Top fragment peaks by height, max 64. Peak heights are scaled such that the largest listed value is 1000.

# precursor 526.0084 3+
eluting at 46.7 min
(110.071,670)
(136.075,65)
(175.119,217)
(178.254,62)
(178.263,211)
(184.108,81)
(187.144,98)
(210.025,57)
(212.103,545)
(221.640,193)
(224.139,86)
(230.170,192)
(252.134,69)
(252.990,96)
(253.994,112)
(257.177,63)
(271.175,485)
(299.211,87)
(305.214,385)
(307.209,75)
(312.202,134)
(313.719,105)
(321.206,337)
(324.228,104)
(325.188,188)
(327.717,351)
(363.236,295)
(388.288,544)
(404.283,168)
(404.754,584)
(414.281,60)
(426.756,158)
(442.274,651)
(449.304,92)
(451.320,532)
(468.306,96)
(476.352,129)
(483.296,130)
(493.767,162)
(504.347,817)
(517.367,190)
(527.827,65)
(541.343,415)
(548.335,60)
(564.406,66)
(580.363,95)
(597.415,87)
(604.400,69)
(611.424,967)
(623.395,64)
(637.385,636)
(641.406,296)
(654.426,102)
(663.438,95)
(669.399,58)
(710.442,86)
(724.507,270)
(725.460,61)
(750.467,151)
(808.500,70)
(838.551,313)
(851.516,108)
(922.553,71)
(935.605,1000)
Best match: K[TMTpro]AHPNLPILIR 80%
Precursor neutral mass: 1575.003 Da
Peak identities: [(110.071, "H immonium"), (175.119, "y1"), (184.108, "internal PN-CO"), (212.103, "internal PN"), (271.175, "y2-NH3"), (305.214, "tag ion"), (312.202, "b3-H2O^2"), (321.206, "b3^2"), (324.228, "internal LPI"), (325.188, "internal PNL"), (426.756, "b5^2"), (468.306, "y8^2"), (476.352, "a2"), (483.296, "b6^2"), (504.347, "b2"), (611.424, "y5"), (623.395, "b3-H2O"), (641.406, "b3"), (724.507, "y6"), (838.551, "y7"), (935.605, "y8")]

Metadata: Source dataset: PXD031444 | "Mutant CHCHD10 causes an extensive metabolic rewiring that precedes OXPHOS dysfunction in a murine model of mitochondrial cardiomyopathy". This sample is of Mus musculus origin. Conditions of this sample: material: heart. The proteins had been digested by trypsin. The peptide ions were fragmented by HCD; the mass spectrometer was Orbitrap Fusion Lumos.